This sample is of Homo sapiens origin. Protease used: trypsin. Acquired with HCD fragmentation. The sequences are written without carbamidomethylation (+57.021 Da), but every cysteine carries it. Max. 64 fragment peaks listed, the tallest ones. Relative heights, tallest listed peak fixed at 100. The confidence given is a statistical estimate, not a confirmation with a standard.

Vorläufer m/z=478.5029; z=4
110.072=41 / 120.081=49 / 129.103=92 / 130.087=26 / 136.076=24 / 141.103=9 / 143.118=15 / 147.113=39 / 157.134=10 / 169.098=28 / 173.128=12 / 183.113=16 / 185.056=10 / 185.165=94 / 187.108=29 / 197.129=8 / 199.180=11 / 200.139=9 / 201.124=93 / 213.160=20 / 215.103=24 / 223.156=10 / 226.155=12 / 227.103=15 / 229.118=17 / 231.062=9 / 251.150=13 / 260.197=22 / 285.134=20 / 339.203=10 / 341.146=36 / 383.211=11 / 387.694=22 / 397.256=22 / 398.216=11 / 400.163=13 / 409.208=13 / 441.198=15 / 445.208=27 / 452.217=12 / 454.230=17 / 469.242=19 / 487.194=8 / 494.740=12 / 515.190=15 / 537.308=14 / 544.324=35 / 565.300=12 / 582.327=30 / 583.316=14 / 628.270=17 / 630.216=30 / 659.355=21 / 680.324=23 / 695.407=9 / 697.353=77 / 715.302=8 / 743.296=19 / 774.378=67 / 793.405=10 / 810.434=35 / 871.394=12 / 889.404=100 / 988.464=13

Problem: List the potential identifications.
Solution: DLKPENILVDN[Deamidated]DFHIK
ID confidence: secure
Also possible: none

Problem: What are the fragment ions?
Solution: imm H = 110.072, imm F = 120.081, y1-H2O = 129.103, y1-NH3 = 130.087, y1 = 147.113, int(LV-CO) = 185.165, int(VD-CO) = 187.108, a2 = 201.124, int(LV) = 213.160, int(VD) = 215.103, int(HI-CO) = 223.156, int(KP) = 226.155, int(PE) = 227.103, b2 = 229.118, int(DN[Deamidated]) = 231.062, int(HI) = 251.150, y2 = 260.197, int(FH) = 285.134, b3-H2O = 339.203, int(PEN) = 341.146, y6++ = 387.694, y3 = 397.256, int(FHI) = 398.216, int(DFH) = 400.163, y7++ = 445.208, int(PENI) = 454.230, int(KPEN) = 469.242, y8++ = 494.740, int(N[Deamidated]DFH) = 515.190, y4 = 544.324, b5-H2O = 565.300, y5 = 659.355, b6-NH3 = 680.324, b6 = 697.353, y6 = 774.378, b7-NH3 = 793.405, b7 = 810.434, y7-H2O = 871.394, y7 = 889.404, y8 = 988.464

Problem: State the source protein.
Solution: Receptor-interacting serine/threonine-protein kinase 1 (RIPK1, Q13546), residues 138 to 153.

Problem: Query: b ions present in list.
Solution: b2, b6 and b7.